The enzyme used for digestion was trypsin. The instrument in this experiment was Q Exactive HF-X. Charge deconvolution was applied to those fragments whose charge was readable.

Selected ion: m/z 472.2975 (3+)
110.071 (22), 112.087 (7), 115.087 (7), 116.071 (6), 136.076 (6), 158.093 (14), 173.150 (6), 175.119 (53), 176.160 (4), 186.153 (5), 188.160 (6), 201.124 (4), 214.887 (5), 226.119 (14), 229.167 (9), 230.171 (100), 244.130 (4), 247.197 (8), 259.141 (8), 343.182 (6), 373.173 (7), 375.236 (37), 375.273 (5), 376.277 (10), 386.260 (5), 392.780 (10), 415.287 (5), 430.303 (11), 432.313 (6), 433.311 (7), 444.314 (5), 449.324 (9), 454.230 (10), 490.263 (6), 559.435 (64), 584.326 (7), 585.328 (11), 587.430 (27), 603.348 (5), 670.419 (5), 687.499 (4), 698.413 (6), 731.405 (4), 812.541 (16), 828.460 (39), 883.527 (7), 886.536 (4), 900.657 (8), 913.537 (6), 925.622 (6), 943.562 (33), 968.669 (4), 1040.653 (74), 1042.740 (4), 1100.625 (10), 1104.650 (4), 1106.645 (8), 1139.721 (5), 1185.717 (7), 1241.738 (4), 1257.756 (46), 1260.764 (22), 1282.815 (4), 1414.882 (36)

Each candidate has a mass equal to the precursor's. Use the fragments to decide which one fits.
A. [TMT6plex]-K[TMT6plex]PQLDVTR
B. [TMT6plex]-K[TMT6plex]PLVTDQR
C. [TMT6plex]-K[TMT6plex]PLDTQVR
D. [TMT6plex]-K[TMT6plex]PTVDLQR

Option A, [TMT6plex]-K[TMT6plex]PQLDVTR.

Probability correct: 0.99
Peaks accounted for: 112.09 immonium R-NH3 | 158.09 y1-NH3 | 175.12 y1 | 201.12 internal-VT | 226.12 internal-PQ | 230.17 whole tag | 259.14 y2-NH3 | 375.24 y3 | 454.23 internal-PQLD | 490.26 y4 | 559.44 a1 | 587.43 b1 | 603.35 y5 | 731.41 y6 | 812.54 b3 | 828.46 y7 | 925.62 b4 | 1040.65 b5 | 1139.72 b6 | 1414.88 precursor